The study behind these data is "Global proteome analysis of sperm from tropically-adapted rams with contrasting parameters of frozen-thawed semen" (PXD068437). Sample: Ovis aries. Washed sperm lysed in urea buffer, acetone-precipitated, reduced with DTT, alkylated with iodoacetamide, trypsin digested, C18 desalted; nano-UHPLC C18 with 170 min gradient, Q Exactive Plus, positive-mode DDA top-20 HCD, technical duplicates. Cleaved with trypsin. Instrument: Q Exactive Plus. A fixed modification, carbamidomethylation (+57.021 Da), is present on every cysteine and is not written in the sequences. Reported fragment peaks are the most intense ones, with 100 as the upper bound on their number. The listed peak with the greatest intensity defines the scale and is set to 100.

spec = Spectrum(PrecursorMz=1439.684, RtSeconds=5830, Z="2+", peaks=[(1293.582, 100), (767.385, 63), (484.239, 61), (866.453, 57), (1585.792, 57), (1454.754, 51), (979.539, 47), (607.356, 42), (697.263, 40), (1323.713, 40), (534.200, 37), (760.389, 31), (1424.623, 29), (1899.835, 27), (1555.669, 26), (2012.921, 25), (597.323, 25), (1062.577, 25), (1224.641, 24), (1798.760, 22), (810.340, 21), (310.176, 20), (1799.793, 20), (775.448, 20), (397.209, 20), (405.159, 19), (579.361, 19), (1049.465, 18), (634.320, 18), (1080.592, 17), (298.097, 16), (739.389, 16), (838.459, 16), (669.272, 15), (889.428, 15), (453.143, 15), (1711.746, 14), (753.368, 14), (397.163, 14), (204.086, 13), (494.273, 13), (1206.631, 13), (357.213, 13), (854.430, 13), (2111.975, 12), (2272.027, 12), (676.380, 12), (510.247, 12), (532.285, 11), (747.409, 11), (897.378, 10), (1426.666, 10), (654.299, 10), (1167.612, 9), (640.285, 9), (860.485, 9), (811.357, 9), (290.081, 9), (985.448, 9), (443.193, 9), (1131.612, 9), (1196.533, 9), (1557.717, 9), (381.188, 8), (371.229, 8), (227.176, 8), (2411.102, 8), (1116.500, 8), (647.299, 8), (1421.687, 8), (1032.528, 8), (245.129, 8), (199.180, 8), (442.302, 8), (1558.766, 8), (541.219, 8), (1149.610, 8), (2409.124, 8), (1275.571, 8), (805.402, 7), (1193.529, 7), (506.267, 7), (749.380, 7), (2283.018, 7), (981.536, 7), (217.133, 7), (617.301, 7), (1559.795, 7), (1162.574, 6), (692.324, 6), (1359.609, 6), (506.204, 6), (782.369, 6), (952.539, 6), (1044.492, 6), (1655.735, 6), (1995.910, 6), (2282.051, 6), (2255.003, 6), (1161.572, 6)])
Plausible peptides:
* IISGVHCVLTSGVMMPFCEYISSYK (99%)
PTMs: only the fixed ones
Calculated monoisotopic mass: 2877.3574 Da
Share of listed intensity explained: 73%
Bond coverage: 20 of 24
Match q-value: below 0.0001
Taxon: Ovis aries
Order taken from the database: S3-G4, V5-H6, Y24-K25
Fragment assignments:
ion	m/z
y10	1293.582
b7	767.385
y4	484.239
b8	866.453
b15	1585.792
b14	1454.754
b9	979.539
b6	607.356
PFCEY internal	697.263
b13	1323.713
PFCE internal	534.200
y6	760.389
y11	1424.623
y16	1899.835
y12	1555.669
y17	2012.921
y5	597.323
b10-H2O	1062.577
b12	1224.641
y15	1798.760
y2	310.176
y3	397.209
PFC internal	405.159
a6	579.361
y8	1049.465
b10	1080.592
HC internal	298.097
a7	739.389
a8	838.459
y7	889.428
CEY internal	453.143
y14	1711.746
VHC internal	397.163
b12-H2O	1206.631
ISGV internal	357.213
y18	2111.975
y19	2272.027
HCVL internal	510.247
b11	1167.612
CE internal	290.081
y9	1196.533
SGVH internal	381.188
b4	371.229
b2	227.176
PF internal	245.129
a2	199.180
b11-H2O	1149.610
y10-H2O	1275.571
b7-H2O	749.380
PF-CO internal	217.133
y17-NH3	1995.910
b20	2282.051
y19-NH3	2255.003